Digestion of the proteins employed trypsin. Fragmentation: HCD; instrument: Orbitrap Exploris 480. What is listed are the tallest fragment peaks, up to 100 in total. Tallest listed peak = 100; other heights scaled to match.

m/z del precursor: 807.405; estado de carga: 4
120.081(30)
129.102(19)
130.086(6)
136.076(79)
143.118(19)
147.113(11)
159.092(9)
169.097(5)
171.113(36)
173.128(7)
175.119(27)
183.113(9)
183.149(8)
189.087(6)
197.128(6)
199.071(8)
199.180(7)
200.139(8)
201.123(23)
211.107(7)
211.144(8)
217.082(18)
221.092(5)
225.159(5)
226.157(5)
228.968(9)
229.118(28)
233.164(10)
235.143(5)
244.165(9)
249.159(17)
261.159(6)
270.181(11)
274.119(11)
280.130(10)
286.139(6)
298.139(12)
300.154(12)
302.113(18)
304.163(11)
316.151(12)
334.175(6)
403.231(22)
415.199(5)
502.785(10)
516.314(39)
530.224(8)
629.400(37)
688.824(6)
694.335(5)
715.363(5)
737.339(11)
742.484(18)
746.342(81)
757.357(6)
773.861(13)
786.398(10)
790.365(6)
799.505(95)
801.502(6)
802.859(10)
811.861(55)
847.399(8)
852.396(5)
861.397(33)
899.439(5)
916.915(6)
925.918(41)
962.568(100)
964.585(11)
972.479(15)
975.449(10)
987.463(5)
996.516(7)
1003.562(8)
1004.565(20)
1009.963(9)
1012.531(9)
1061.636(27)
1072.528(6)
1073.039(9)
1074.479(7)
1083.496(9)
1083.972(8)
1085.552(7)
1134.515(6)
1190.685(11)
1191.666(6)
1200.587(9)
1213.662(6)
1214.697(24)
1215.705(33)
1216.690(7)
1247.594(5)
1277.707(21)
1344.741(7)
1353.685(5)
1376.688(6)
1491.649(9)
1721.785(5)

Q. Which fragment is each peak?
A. 175.119 y1 | 304.163 y2 | 403.231 y3 | 516.314 y4 | 629.400 y5 | 742.484 y6 | 799.505 y7 | 962.568 y8 | 1061.636 y9 | 1190.685 y10 | 1277.707 y11 | 217.082 b2 | 757.357 b6 | 987.463 b8 | 1134.515 b9 | 1247.594 b10 | 688.824 b11^2 | 746.342 b12^2 | 811.861 b13^2 | 1721.785 b14 | 861.397 b14^2 | 925.918 b15^2 | 975.449 b16^2 | 1083.496 b18^2 | 199.071 b2-18 | 737.339 b12-18^2 | 802.859 b13-18^2 | 852.396 b14-18^2 | 916.915 b15-18^2 | 1009.963 b17-18^2 | 1074.479 b18-18^2 | 189.087 a2 | 143.118 internal GL-28 | 171.113 internal GL | 201.123 internal VE-28 | 211.107 internal VE-18 | 221.092 internal YG | 229.118 internal VE | 233.164 internal FL-28 | 261.159 internal FL | 298.139 internal EVS-18 | 316.151 internal EVS | 334.175 internal YGL | 120.081 F immonium | 136.076 Y immonium

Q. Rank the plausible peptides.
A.
1) TDKQFHTEFLEDMVEVSEVYGLLIVER | 0.99

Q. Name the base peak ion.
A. You are looking at y8 at m/z 962.568, which corresponds to the last 8 residues (YGLLIVER), charge 1+.